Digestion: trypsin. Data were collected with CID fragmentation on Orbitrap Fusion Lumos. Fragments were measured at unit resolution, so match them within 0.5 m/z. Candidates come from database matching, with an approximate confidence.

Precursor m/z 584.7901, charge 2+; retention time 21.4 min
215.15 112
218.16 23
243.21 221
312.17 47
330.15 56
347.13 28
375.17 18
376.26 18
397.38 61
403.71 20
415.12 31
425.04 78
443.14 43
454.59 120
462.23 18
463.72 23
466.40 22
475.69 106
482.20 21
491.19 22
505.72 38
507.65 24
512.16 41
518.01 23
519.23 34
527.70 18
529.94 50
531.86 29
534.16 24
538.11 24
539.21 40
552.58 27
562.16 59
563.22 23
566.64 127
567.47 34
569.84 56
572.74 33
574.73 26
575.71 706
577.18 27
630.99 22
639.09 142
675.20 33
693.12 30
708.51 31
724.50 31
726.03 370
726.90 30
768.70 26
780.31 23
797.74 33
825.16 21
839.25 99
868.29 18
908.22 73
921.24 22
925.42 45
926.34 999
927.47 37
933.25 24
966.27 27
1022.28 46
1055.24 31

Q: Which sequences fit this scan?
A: LESLSYEEAK (99%)

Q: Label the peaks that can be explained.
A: 218.16 -> y2; 347.13 -> y3; 639.09 -> y5; 726.03 -> y6; 839.25 -> y7; 926.34 -> y8; 1055.24 -> y9; 243.21 -> b2; 443.14 -> b4; 693.12 -> b6; 1022.28 -> b9; 908.22 -> y8-H2O; 454.59 -> y8-H2O 2+; 425.04 -> b4-H2O; 512.16 -> b5-H2O; 675.20 -> b6-H2O; 933.25 -> b8-H2O; 215.15 -> a2; 415.12 -> a4; 575.71 -> precursor-H2O 2+; 726.90 -> y6 M+1; 927.47 -> y8 M+1

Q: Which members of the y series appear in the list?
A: y2, y3, y5, y6, y7, y8 and y9.

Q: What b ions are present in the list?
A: b2, b4, b6 and b9.

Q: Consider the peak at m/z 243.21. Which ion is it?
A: The peak at m/z 243.21 comes from b2, that is, the first 2 residues (LE), charge 1+.

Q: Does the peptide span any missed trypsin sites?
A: Zero missed sites.